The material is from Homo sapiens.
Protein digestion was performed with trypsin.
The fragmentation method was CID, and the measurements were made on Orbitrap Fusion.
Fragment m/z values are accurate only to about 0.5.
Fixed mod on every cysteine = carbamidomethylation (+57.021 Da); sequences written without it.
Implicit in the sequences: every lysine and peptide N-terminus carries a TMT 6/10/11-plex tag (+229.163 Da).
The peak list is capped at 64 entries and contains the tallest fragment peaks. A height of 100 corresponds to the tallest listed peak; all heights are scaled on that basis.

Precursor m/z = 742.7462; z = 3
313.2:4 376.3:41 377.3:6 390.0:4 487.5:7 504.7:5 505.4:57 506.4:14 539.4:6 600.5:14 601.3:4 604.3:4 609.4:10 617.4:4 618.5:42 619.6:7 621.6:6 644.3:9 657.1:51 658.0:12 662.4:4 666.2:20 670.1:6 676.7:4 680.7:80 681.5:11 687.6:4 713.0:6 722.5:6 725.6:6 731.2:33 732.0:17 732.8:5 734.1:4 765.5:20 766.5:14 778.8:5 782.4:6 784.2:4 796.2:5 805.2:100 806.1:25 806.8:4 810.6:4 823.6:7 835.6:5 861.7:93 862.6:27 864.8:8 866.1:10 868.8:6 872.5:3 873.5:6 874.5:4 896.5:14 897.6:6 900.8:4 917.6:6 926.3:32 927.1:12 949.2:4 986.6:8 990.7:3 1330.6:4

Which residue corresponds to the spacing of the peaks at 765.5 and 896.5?
The distance between the peaks is 131.0, which fits the residue mass of methionine (M), 131.0.

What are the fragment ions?
y1 = 376.3 | y1 13C = 377.3 | y2 = 505.4 | y2 13C = 506.4 | b9-18^2 or y3-18 = 600.5 | b9^2 = 609.4 | y3 = 618.5 | y3 13C = 619.6 | b10-18^2 = 657.1 | b10^2 = 666.2 | b4 = 687.6 | b11-18^2 = 722.5 | b11^2 = 731.2 | y4 = 765.5 | b12^2 = 805.2 | b13^2 = 861.7 | b6 = 873.5 | b6 13C = 874.5 | y5 = 896.5 | y5 13C = 897.6 | b14^2 = 926.3 | b10 = 1330.6

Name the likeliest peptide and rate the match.
SLWASVNETLMFLEK (99%)

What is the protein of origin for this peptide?
HAUS augmin-like complex subunit 6 (HAUS6, Q7Z4H7), residues 236 to 250.

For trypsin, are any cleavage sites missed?
None were missed.